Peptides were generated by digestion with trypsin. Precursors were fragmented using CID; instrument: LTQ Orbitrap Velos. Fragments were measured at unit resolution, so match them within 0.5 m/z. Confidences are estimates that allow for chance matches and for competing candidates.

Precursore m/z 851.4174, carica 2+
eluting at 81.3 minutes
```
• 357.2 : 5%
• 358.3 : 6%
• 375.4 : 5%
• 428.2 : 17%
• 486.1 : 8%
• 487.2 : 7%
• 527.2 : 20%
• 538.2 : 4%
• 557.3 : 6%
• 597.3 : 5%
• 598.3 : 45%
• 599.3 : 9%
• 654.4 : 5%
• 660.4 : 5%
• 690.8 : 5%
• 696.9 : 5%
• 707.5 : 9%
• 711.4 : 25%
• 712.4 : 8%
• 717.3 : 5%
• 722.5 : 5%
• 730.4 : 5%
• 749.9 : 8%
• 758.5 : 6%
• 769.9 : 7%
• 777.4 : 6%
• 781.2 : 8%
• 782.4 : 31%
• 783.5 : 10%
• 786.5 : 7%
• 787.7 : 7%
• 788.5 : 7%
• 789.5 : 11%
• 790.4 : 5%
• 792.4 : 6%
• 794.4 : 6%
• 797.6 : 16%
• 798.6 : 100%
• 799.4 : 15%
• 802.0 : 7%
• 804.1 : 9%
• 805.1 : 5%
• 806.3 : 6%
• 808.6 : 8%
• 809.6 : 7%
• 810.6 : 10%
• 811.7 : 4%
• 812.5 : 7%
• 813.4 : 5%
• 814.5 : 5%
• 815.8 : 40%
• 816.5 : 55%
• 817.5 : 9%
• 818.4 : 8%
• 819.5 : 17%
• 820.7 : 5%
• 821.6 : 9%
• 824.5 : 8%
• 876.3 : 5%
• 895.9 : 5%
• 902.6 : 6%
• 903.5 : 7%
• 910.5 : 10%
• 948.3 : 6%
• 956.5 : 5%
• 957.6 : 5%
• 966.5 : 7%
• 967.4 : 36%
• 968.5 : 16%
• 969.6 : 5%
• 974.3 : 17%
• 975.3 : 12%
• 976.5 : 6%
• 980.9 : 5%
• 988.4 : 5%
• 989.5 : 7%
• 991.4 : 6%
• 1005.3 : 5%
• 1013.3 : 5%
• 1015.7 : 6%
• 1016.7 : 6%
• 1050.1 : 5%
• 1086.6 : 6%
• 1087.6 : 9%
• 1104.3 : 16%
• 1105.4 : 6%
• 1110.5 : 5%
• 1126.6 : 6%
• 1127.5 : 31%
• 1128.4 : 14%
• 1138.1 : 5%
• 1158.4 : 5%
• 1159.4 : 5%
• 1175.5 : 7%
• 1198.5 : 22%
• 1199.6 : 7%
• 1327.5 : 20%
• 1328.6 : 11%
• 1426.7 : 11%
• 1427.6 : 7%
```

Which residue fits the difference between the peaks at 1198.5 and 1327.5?
The gap comes to 129.0. The residue that fits is glutamate (E), residue mass 129.0.

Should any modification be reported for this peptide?
Yes, the following: carbamidomethylation on C6 and a heavy SILAC label on R15.

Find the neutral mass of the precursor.
1700.820 Da, the result of (m/z minus 1.00728) times 2.

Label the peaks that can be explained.
428.2 [y3 +NER[+10.0083]] | 527.2 [y4 +V] | 598.3 [y5 +A] | 711.4 [y6 +L] | 782.4 [y7 +A] | 910.5 [y8 +Q] | 967.4 [y9 +G] | 1127.5 [y10 +C[+57.0215]] | 1198.5 [y11 +A] | 1327.5 [y12 +E] | 1426.7 [y13 +V] | 792.4 [b7] | 991.4 [b9 +QA] | 1175.5 [b11 +LA] | 1110.5 [y10-NH3] | 357.2 [b3-H2O] | 358.3 [b3-NH3] | 486.1 [b4-H2O] | 717.3 [b6-H2O] | 974.3 [b9-NH3] | 1158.4 [b11-NH3] | 599.3 [y5 isotope] | 712.4 [y6 isotope] | 783.5 [y7 isotope] | 968.5 [y9 isotope] | 975.3 [b9-NH3 isotope] | 1128.4 [y10 isotope] | 1159.4 [b11-NH3 isotope] | 1199.6 [y11 isotope] | 1328.6 [y12 isotope] | 1427.6 [y13 isotope]

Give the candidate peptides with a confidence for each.
QFVEAC[+57.0215]GQALAVNER[+10.0083] - 99%

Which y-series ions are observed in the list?
y3, y4, y5, y6, y7, y8, y9, y10, y11, y12 and y13.

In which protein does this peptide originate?
Dedicator of cytokinesis protein 9 (DOCK9, Q9BZ29), residues 2022 to 2036.

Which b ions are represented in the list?
b7, b9 and b11.